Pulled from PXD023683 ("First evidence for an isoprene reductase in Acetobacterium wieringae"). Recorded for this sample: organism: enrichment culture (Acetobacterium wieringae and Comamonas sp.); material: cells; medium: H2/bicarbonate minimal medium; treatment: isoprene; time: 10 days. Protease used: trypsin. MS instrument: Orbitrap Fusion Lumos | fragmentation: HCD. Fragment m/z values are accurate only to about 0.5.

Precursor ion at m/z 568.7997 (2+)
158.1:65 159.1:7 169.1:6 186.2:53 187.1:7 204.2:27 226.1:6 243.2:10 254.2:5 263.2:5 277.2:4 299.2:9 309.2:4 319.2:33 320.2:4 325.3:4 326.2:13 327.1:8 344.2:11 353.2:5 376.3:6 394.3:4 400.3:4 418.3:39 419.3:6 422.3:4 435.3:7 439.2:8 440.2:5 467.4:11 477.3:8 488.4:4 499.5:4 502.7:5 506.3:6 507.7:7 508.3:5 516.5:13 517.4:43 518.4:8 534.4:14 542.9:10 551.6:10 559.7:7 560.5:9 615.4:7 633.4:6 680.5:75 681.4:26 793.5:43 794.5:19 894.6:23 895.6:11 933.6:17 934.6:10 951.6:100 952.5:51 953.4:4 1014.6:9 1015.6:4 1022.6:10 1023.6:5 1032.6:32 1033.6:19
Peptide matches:
  NAGTLYVVDGK	high, 99%
Mods: none | Elemental formula: C50H81N13O17 | Calculated mass: 1135.5873 Da | Precursor error: -2.2 ppm
Peak identities:
y2	204.2
y3	319.2
y4	418.3
y5	517.4
y6	680.5
y7	793.5
y8	894.6
y9	951.6
y10	1022.6
b2	186.2
b3	243.2
b4	344.2
y4-H2O	400.3
y5-H2O	499.5
y9-H2O^2+	467.4
b2-NH3	169.1
b3-NH3	226.1
b4-H2O	326.2
a2	158.1
b9 or y9-H2O	933.6
y4 isotope	419.3
y5 isotope	518.4
y6 isotope	681.4
y7 isotope	794.5
y8 isotope	895.6
y9 isotope	952.5
y10 isotope	1023.6